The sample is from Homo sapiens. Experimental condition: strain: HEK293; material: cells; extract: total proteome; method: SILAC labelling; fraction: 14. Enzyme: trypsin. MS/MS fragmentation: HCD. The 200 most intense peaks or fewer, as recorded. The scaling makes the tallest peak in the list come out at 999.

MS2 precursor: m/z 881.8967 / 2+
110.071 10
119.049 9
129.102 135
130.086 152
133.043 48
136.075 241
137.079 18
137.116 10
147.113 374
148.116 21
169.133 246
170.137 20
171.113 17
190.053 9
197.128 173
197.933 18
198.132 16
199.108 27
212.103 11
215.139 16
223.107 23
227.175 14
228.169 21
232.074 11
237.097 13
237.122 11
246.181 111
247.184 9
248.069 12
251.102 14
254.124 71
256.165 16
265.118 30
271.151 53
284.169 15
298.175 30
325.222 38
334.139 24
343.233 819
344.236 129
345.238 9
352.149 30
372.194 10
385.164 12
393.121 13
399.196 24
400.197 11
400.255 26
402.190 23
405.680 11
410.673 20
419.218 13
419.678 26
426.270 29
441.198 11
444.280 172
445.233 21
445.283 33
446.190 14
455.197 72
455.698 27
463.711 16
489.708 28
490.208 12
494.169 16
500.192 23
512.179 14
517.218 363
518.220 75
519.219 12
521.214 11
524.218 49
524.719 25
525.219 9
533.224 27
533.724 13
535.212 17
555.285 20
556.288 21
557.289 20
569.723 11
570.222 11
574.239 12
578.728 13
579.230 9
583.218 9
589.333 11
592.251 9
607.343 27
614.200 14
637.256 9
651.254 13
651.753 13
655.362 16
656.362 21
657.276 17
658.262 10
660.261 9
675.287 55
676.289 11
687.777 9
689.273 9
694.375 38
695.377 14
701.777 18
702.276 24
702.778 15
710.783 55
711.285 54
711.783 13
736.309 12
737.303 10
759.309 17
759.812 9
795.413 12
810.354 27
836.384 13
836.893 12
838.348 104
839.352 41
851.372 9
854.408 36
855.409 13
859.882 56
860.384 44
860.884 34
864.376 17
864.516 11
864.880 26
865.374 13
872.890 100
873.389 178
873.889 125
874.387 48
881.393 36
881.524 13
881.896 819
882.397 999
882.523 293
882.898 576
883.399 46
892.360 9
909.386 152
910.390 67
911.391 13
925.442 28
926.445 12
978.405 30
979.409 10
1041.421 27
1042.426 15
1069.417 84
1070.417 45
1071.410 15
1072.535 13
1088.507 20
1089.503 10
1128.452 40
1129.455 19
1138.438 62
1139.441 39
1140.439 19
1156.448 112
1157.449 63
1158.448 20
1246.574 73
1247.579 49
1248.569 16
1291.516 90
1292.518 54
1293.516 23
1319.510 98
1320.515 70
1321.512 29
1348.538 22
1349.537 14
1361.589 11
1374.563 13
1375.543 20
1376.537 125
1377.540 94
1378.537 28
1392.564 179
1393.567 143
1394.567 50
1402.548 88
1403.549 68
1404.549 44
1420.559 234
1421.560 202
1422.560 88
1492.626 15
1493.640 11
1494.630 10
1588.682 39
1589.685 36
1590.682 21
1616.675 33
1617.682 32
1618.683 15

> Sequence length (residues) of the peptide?
Peptide length = 15 residues.

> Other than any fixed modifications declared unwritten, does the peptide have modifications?
Yes, the peptide is modified: carbamidomethylation on C9.

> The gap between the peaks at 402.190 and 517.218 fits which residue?
Taking the difference yields 115.028, in agreement with aspartate (D), residue mass 115.027.

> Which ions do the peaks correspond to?
| m/z | ion |
|---|---|
| 147.113 | y1 |
| 246.181 | y2 |
| 343.233 | y3 |
| 444.280 | y4 |
| 607.343 | y5 |
| 694.375 | y6 |
| 854.408 | y7 |
| 925.442 | y8 |
| 1088.507 | y9 |
| 1246.574 | y11 |
| 1361.589 | y12 |
| 271.151 | b2 |
| 402.190 | b3 |
| 517.218 | b4 |
| 574.239 | b5 |
| 675.287 | b6 |
| 838.348 | b7 |
| 419.678 | b7^2+ |
| 909.386 | b8 |
| 455.197 | b8^2+ |
| 1069.417 | b9 |
| 535.212 | b9^2+ |
| 1156.448 | b10 |
| 578.728 | b10^2+ |
| 1319.510 | b11 |
| 660.261 | b11^2+ |
| 1420.559 | b12 |
| 710.783 | b12^2+ |
| 759.309 | b13^2+ |
| 1616.675 | b14 |
| 129.102 | y1-H2O |
| 130.086 | y1-NH3 |
| 228.169 | y2-H2O |
| 325.222 | y3-H2O |
| 426.270 | y4-H2O |
| 589.333 | y5-H2O |
| 254.124 | b2-NH3 |
| 385.164 | b3-NH3 |
| 500.192 | b4-NH3 |
| 657.276 | b6-H2O |
| 658.262 | b6-NH3 |
| 410.673 | b7-H2O^2+ |
| 892.360 | b8-NH3 |
| 446.190 | b8-H2O^2+ |
| 1138.438 | b10-H2O |
| 569.723 | b10-H2O^2+ |
| 651.254 | b11-H2O^2+ |
| 1402.548 | b12-H2O |
| 701.777 | b12-H2O^2+ |
| 702.276 | b12-NH3^2+ |
| 810.354 | a7 |
| 881.393 | a8 |
| 1041.421 | a9 |
| 1128.452 | a10 |
| 1291.516 | a11 |
| 1392.564 | a12 |
| 1588.682 | a14 |
| 872.890 | parent-H2O^2+ |
| 873.389 | parent-NH3^2+ |
| 881.896 | parent^2+ |
| 169.133 | int. PV-CO |
| 171.113 | int. TP-CO |
| 197.128 | int. PV |
| 199.108 | int. TP |
| 223.107 | int. SY-CO |
| 232.074 | int. AC[Carbamidomethyl] |
| 237.122 | int. TY-CO |
| 248.069 | int. C[Carbamidomethyl]S |
| 251.102 | int. SY |
| 265.118 | int. TY |
| 298.175 | int. TPV |
| 334.139 | int. SYT-H2O |
| 352.149 | int. SYT |
| 512.179 | int. C[Carbamidomethyl]SYT |
| 133.043 | imm(C(cam)) |
| 136.075 | imm(Y) |
| 137.079 | imm(Y) M+1 |
| 148.116 | y1 M+1 |
| 170.137 | int. PV-CO M+1 |
| 198.132 | int. PV M+1 |
| 247.184 | y2 M+1 |
| 344.236 | y3 M+1 |
| 345.238 | y3 M+2 |
| 445.283 | y4 M+1 |
| 455.698 | b8^2+ M+1 |
| 518.220 | b4 M+1 |
| 519.219 | b4 M+2 |
| 570.222 | b10-H2O^2+ M+1 |
| 579.230 | b10^2+ M+1 |
| 651.753 | b11-H2O^2+ M+1 |
| 676.289 | b6 M+1 |
| 695.377 | y6 M+1 |
| 702.778 | b12-NH3^2+ M+1 |
| 711.285 | b12^2+ M+1 |
| 711.783 | b12^2+ M+2 |
| 759.812 | b13^2+ M+1 |
| 839.352 | b7 M+1 |
| 855.409 | y7 M+1 |
| 873.889 | parent-NH3^2+ M+1 |
| 874.387 | parent-NH3^2+ M+2 |
| 882.397 | parent^2+ M+1 |
| 882.898 | parent^2+ M+2 |
| 883.399 | parent^2+ M+3 |
| 910.390 | b8 M+1 |
| 911.391 | b8 M+2 |
| 926.445 | y8 M+1 |
| 1042.426 | a9 M+1 |
| 1070.417 | b9 M+1 |
| 1089.503 | y9 M+1 |
| 1129.455 | a10 M+1 |
| 1139.441 | b10-H2O M+1 |
| 1140.439 | b10-H2O M+2 |
| 1157.449 | b10 M+1 |
| 1158.448 | b10 M+2 |
| 1247.579 | y11 M+1 |
| 1292.518 | a11 M+1 |
| 1293.516 | a11 M+2 |
| 1320.515 | b11 M+1 |
| 1321.512 | b11 M+2 |
| 1393.567 | a12 M+1 |
| 1394.567 | a12 M+2 |
| 1403.549 | b12-H2O M+1 |
| 1404.549 | b12-H2O M+2 |
| 1421.560 | b12 M+1 |
| 1422.560 | b12 M+2 |
| 1589.685 | a14 M+1 |
| 1590.682 | a14 M+2 |
| 1617.682 | b14 M+1 |
| 1618.683 | b14 M+2 |

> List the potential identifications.
NRMDGTYAC[Carbamidomethyl]SYTPVK
Chance of being right: 99%
Lower-ranked matches: nothing close

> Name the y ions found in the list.
y1, y2, y3, y4, y5, y6, y7, y8, y9, y11 and y12.

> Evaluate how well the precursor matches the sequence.
The expected m/z is 881.8980, making the error -1.5 ppm.